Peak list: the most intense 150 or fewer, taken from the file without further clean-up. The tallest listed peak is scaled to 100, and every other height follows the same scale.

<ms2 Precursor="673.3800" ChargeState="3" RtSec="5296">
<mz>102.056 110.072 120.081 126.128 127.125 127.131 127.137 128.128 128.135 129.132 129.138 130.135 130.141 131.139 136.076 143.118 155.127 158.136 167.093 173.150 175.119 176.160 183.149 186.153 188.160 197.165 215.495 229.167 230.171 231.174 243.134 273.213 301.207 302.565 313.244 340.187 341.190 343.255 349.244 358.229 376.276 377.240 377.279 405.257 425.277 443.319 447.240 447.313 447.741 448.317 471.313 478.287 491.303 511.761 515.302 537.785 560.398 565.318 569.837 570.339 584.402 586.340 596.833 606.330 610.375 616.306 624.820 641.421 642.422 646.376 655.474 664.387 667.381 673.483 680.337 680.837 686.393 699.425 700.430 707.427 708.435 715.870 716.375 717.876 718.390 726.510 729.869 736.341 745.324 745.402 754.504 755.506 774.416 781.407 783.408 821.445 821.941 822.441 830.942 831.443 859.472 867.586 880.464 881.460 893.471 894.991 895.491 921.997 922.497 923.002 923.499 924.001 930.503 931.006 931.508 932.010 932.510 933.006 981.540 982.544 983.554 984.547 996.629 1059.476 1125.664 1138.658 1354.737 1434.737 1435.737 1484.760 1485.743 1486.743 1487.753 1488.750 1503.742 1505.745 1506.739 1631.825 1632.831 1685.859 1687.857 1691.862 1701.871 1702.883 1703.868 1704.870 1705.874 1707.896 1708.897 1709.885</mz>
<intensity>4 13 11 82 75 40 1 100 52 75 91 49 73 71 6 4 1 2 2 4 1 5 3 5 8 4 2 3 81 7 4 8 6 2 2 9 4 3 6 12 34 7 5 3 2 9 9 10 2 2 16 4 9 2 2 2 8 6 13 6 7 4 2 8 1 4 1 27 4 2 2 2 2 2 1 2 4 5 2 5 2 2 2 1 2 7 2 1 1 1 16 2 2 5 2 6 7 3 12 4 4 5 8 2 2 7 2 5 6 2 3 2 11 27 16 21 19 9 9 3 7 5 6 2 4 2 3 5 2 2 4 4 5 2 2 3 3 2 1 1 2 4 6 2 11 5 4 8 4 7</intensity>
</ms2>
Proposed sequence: (tmt)-FTSVTDSLEQVLAK(tmt) and a sodium ion in place of a proton (+21.982 Da), position not fixed by the fragments, fairly high
Protein match: Nebulin (Neb, A0A571BF58)
Fragment annotation:
| m/z | ion |
|---|---|
| 120.081 | immonium F |
| 126.128 | reporter ion |
| 127.125 | reporter ion |
| 127.131 | reporter ion |
| 127.137 | reporter ion |
| 128.128 | reporter ion |
| 128.135 | reporter ion |
| 129.132 | reporter ion |
| 129.138 | reporter ion |
| 130.135 | reporter ion |
| 130.141 | reporter ion |
| 131.139 | reporter ion |
| 230.171 | tag ion |
| 231.174 | tag ion iso1 |
| 349.244 | a1 |
| 376.276 | y1 |
| 377.240 | b1 |
| 377.279 | y1 iso1 |
| 447.313 | y2 |
| 448.317 | y2 iso1 |
| 478.287 | b2 |
| 560.398 | y3 |
| 565.318 | b3 |
| 569.837 | y8²⁺ |
| 570.339 | y8²⁺ iso1 |
| 646.376 | b4-H2O |
| 664.387 | b4 |
| 667.381 | precursor-H2O³⁺ |
| 821.445 | y13²⁺ |
| 821.941 | y13²⁺ iso1 |
| 822.441 | y13²⁺ iso2 |
| 880.464 | b6 |
| 881.460 | b6 iso1 |
| 1138.658 | y8 |
| 1354.737 | y10 |
Probable second peptide in the scan: (tmt)-AGLLGLLEEMRDDK(tmt) [z=3] - b2 358.229, b3 471.313, y2 491.303, y3 606.330, b5 641.421, b6 754.504, b7 867.586, y5 893.471, b8 996.629

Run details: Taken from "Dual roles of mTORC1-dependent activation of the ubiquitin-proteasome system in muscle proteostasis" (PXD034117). The sample was prepared from Mus musculus. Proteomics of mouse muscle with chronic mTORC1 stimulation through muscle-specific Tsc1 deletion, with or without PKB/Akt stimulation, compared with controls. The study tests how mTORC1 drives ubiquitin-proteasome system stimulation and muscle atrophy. Sample details: material: skeletal muscle. For digestion, trypsin was used. The experiment used Q Exactive HF as its mass spectrometer.